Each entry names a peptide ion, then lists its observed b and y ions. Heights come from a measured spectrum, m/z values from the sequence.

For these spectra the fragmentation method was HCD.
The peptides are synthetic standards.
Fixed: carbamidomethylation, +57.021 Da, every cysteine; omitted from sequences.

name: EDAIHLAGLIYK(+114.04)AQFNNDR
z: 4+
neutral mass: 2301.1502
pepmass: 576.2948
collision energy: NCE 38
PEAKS
mz:1269.5970 int:7.0 = y9
mz:1106.5337 int:13.0 = y8
mz:920.4836 int:7.0 = b9
mz:864.3959 int:100.0 = y7
mz:807.3995 int:11.0 = b8
mz:793.3588 int:42.0 = y6
mz:750.3781 int:3.0 = b7
mz:691.8442 int:1.0 = y10++
mz:679.3409 int:7.0 = b6
mz:665.3002 int:57.0 = y5
mz:635.3022 int:12.0 = y9++
mz:566.2569 int:8.0 = b5
mz:553.7705 int:10.0 = y8++
mz:518.2318 int:39.0 = y4
mz:404.1888 int:17.0 = y3
mz:316.1139 int:3.0 = b3
mz:290.1459 int:8.0 = y2
mz:245.0768 int:3.0 = b2
mz:175.1190 int:31.0 = y1

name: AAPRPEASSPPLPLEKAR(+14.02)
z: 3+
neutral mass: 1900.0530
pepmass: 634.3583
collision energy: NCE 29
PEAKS
mz:1174.6215 int:16.0 = b12
mz:1034.6357 int:5.0 = y9
mz:937.5829 int:36.0 = y8
mz:879.9967 int:4.0 = y16++
mz:867.4319 int:68.0 = b9
mz:840.5302 int:6.0 = y7
mz:780.3999 int:7.0 = b8
mz:727.4461 int:100.0 = y6
mz:693.3679 int:5.0 = b7
mz:630.3933 int:7.0 = y5
mz:622.3307 int:4.0 = b6
mz:587.8144 int:2.0 = b12++
mz:561.3375 int:4.0 = y10++
mz:531.2723 int:19.0 = b11++
mz:517.8215 int:87.0 = y9++
mz:517.3093 int:8.0 = y4
mz:482.7460 int:13.0 = b10++
mz:469.2951 int:6.0 = y8++
mz:434.2196 int:4.0 = b9++
mz:420.7687 int:1.0 = y7++
mz:396.2354 int:1.0 = b4
mz:388.2667 int:4.0 = y3
mz:364.2267 int:49.0 = y6++
mz:260.1717 int:1.0 = y2
mz:240.1343 int:2.0 = b3
mz:189.1346 int:6.0 = y1
mz:143.0815 int:5.0 = b2

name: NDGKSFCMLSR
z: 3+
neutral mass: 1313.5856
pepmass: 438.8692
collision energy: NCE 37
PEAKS
mz:900.4066 int:44.0 = y7
mz:813.3746 int:20.0 = y6
mz:666.3062 int:31.0 = y5
mz:649.2940 int:7.0 = b6
mz:527.2283 int:2.0 = b9++
mz:514.7545 int:2.0 = y8++
mz:506.2755 int:84.0 = y4
mz:405.1660 int:3.0 = b7++
mz:375.2350 int:100.0 = y3
mz:333.6567 int:1.0 = y5++
mz:325.1506 int:1.0 = b6++
mz:262.1510 int:64.0 = y2
mz:230.0771 int:5.0 = b2
mz:188.1212 int:1.0 = y3++
mz:175.1190 int:47.0 = y1

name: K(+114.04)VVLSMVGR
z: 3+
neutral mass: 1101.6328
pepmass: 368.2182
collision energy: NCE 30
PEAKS
mz:761.4338 int:9.0 = y7
mz:662.3654 int:39.0 = y6
mz:641.3981 int:8.0 = b5
mz:554.3660 int:11.0 = b4
mz:549.2814 int:100.0 = y5
mz:462.2493 int:39.0 = y4
mz:441.2820 int:45.0 = b3
mz:342.2136 int:28.0 = b2
mz:331.2088 int:85.0 = y3
mz:232.1404 int:59.0 = y2
mz:175.1190 int:29.0 = y1
mz:166.1080 int:4.0 = y3++

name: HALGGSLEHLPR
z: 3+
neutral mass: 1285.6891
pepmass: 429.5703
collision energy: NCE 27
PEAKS
mz:965.5163 int:24.0 = y9
mz:908.4948 int:6.0 = y8
mz:902.4479 int:1.0 = b9
mz:851.4734 int:4.0 = y7
mz:765.3890 int:38.0 = b8
mz:764.4413 int:8.0 = y6
mz:651.3573 int:46.0 = y5
mz:636.3464 int:28.0 = b7
mz:575.3224 int:52.0 = y11++
mz:539.8038 int:100.0 = y10++
mz:522.3147 int:100.0 = y4
mz:483.2618 int:58.0 = y9++
mz:454.7511 int:14.0 = y8++
mz:451.7276 int:38.0 = b9++
mz:436.2303 int:8.0 = b5
mz:426.2403 int:10.0 = y7++
mz:385.2558 int:73.0 = y3
mz:382.7243 int:8.0 = y6++
mz:379.2088 int:3.0 = b4
mz:326.1823 int:13.0 = y5++
mz:322.1874 int:10.0 = b3
mz:318.6768 int:1.0 = b7++
mz:272.1717 int:74.0 = y2
mz:262.1348 int:1.0 = b6++
mz:261.6610 int:77.0 = y4++
mz:209.1033 int:83.0 = b2
mz:175.1190 int:16.0 = y1

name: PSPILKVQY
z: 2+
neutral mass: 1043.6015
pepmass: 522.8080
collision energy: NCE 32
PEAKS
mz:947.5560 int:13.0 = y8
mz:860.5240 int:50.0 = y7
mz:763.4713 int:20.0 = y6
mz:650.3872 int:51.0 = y5
mz:537.3031 int:20.0 = y4
mz:508.3130 int:5.0 = b5
mz:474.2816 int:7.0 = y8++
mz:430.7657 int:100.0 = y7++
mz:409.2082 int:4.0 = y3
mz:395.2289 int:5.0 = b4
mz:310.1397 int:6.0 = y2
mz:282.1448 int:2.0 = b3
mz:185.0921 int:48.0 = b2
mz:182.0812 int:27.0 = y1

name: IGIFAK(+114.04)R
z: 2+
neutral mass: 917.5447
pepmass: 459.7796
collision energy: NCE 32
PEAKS
mz:805.4679 int:81.0 = y6
mz:748.4464 int:20.0 = y5
mz:635.3624 int:100.0 = y4
mz:488.2939 int:36.0 = y3
mz:431.2653 int:2.0 = b4
mz:417.2568 int:8.0 = y2
mz:374.7269 int:4.0 = y5++
mz:318.1848 int:7.0 = y4++
mz:284.1969 int:6.0 = b3
mz:175.1190 int:10.0 = y1
mz:171.1128 int:14.0 = b2

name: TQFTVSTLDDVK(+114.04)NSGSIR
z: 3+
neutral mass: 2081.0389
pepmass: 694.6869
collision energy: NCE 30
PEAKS
mz:1505.7554 int:8.0 = y13
mz:1418.7234 int:6.0 = y12
mz:1317.6757 int:15.0 = y11
mz:1204.5917 int:36.0 = y10
mz:1089.5647 int:20.0 = y9
mz:974.5378 int:17.0 = y8
mz:926.9736 int:26.0 = y16++
mz:875.4694 int:47.0 = y7
mz:853.4394 int:13.0 = y15++
mz:802.9155 int:18.0 = y14++
mz:753.3813 int:38.0 = y13++
mz:709.8654 int:9.0 = y12++
mz:659.3415 int:10.0 = y11++
mz:633.3315 int:47.0 = y6
mz:602.7994 int:10.0 = y10++
mz:545.2860 int:5.0 = y9++
mz:519.2885 int:21.0 = y5
mz:487.7725 int:8.0 = y8++
mz:478.2296 int:5.0 = b4
mz:438.2383 int:8.0 = y7++
mz:432.2565 int:11.0 = y4
mz:377.1819 int:9.0 = b3
mz:375.2350 int:5.0 = y3
mz:288.2030 int:3.0 = y2
mz:230.1135 int:100.0 = b2
mz:175.1190 int:13.0 = y1

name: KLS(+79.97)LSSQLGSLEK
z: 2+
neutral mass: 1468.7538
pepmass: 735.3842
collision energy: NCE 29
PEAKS
mz:1341.6661 int:13.9 = y12
mz:1323.6555 int:21.5 = b12
mz:1228.5820 int:33.8 = y11
mz:1081.5289 int:12.3 = b10
mz:1061.5837 int:75.4 = y10
mz:994.4969 int:7.7 = b9
mz:948.4996 int:87.7 = y9
mz:937.4754 int:15.4 = b8
mz:861.4677 int:47.7 = y8
mz:824.3914 int:13.9 = b7
mz:774.4356 int:13.9 = y7
mz:662.3314 int:7.7 = b12++
mz:646.3770 int:36.9 = y6
mz:609.3008 int:7.7 = b5
mz:533.2930 int:63.1 = y5
mz:476.2715 int:20.0 = y4
mz:409.1847 int:10.8 = b3
mz:389.2395 int:23.1 = y3
mz:276.1554 int:41.5 = y2
mz:242.1863 int:100.0 = b2
mz:147.1128 int:63.1 = y1